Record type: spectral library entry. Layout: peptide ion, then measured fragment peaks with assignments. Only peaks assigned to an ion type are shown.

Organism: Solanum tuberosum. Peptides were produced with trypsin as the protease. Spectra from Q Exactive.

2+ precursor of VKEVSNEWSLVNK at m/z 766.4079
```text
129.102:100 "y1-H2O+"
147.113:22 "y1+"
159.090:5 "immonium W"
244.126:9 "y2-NH3+"
261.159:24 "y2+"
339.202:5 "b3-H2O+"
357.214:16 "b3+"
360.224:11 "y3+"
456.278:3 "b4+"
473.305:4 "y4+"
560.335:8 "y5+"
716.872:4 "y12++"
746.420:6 "y6+"
875.463:2 "y7+"
989.506:3 "y8+"
1059.516:2 "b9+"
1076.537:10 "y9+"
1172.593:3 "b10+"
1175.605:6 "y10+"
1286.640:2 "y11-H2O+"
1304.648:9 "y11+"
```
Confidence: 0.99

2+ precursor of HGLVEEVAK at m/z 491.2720
```text
110.073:100 "immonium H"
129.102:63 "y1-H2O+"
130.085:29 "y1-NH3+"
147.111:41 "y1+"
167.096:7 "a2+"
171.114:8 "int. GL"
195.089:31 "b2+"
218.150:26 "y2+"
280.177:2 "a3+"
290.162:11 "b3-H2O+"
308.172:13 "b3+"
317.219:11 "y3+"
358.163:7 "int. VEE"
379.243:4 "a4+"
399.226:3 "int. GLVE"
407.241:12 "b4+"
428.250:2 "y4-H2O+"
429.198:2 "int. EEVA"
446.262:4 "y4+"
471.245:2 "int. LVEE"
508.287:2 "a5+"
518.272:2 "b5-H2O+"
536.283:14 "b5+"
575.302:4 "y5+"
637.329:5 "a6+"
647.313:4 "b6-H2O+"
665.325:35 "b6+"
674.372:4 "y6+"
736.398:6 "a7+"
746.379:2 "b7-H2O+"
764.392:12 "b7+"
787.456:4 "y7+"
835.428:3 "b8+"
844.476:15 "y8+"
```
Confidence: 0.99

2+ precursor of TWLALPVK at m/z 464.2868
```text
147.114:33 "y1+"
159.093:16 "immonium W"
185.127:11 "int. LA"
197.127:22 "int. PV"
211.146:4 "int. LP"
228.172:2 "y2-H2O+"
246.180:7 "y2+"
260.140:81 "a2+"
270.124:3 "b2-H2O+"
288.135:38 "b2+"
325.223:5 "y3-H2O+"
343.234:100 "y3+"
371.208:2 "int. WLA"
395.266:3 "int. LALP"
401.218:3 "b3+"
405.253:3 "y7-NH3++"
438.311:2 "y4-H2O+"
456.319:14 "y4+"
527.356:17 "y5+"
640.439:45 "y6+"
826.520:3 "y7+"
```
Confidence: 0.99

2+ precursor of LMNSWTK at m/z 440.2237
```text
104.054:25 "immonium M"
147.111:36 "y1+"
159.093:67 "immonium W"
217.138:100 "a2+"
245.132:11 "b2+"
248.161:52 "y2+"
333.125:17 "int. MNS"
370.152:13 "int. NSW-H2O"
375.167:5 "y6-NH3++"
388.162:21 "int. NSW"
416.228:5 "y3-H2O+"
434.241:28 "y3+"
503.264:5 "y4-H2O+"
521.273:28 "y4+"
617.302:9 "y5-H2O+"
618.292:24 "y5-NH3+"
635.314:89 "y5+"
748.348:5 "y6-H2O+"
749.331:8 "y6-NH3+"
766.355:68 "y6+"
```
Confidence: 0.99

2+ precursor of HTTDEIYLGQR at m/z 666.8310
```text
110.073:100 "immonium H"
136.076:2 "immonium Y"
158.093:2 "y1-NH3+"
175.120:8 "y1+"
186.088:1 "int. GQ"
211.120:7 "a2+"
221.104:9 "b2-H2O+"
239.114:27 "b2+"
245.077:1 "int. DE"
277.152:1 "int. IY"
286.151:1 "y2-NH3+"
322.151:1 "b3-H2O+"
343.173:2 "y3-NH3+"
346.124:2 "int. TDE"
360.198:5 "y3+"
437.179:2 "b4-H2O+"
447.171:1 "int. TTDE"
455.193:2 "b4+"
473.283:4 "y4+"
566.220:2 "b5-H2O+"
584.229:2 "b5+"
619.321:2 "y5-NH3+"
636.345:9 "y5+"
657.824:16 "precursor-H2O++"
679.301:1 "b6-H2O+"
697.313:2 "b6+"
749.429:8 "y6+"
842.364:1 "b7-H2O+"
878.472:14 "y7+"
993.500:9 "y8+"
1076.534:4 "y9-H2O+"
1094.547:29 "y9+"
1177.580:3 "y10-H2O+"
1195.595:22 "y10+"
```
Confidence: 0.99

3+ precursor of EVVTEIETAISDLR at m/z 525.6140
```text
102.056:34 "a1+"
175.118:17 "y1+"
201.124:41 "a2+"
211.107:8 "b2-H2O+"
229.120:17 "b2+"
237.124:9 "y4-NH3++"
271.174:8 "y2-NH3+"
288.204:100 "y2+"
310.176:6 "b3-H2O+"
328.189:4 "b3+"
403.229:9 "y3+"
411.224:9 "b4-H2O+"
429.234:3 "b4+"
443.254:3 "int. VTEI"
473.228:6 "int. TEIE"
490.263:42 "y4+"
540.267:10 "b5-H2O+"
558.277:6 "b5+"
603.346:37 "y5+"
653.348:3 "b6-H2O+"
671.364:3 "b6+"
674.382:17 "y6+"
775.430:18 "y7+"
886.463:8 "y8-H2O+"
904.475:6 "y8+"
999.544:3 "y9-H2O+"
```
Confidence: 0.99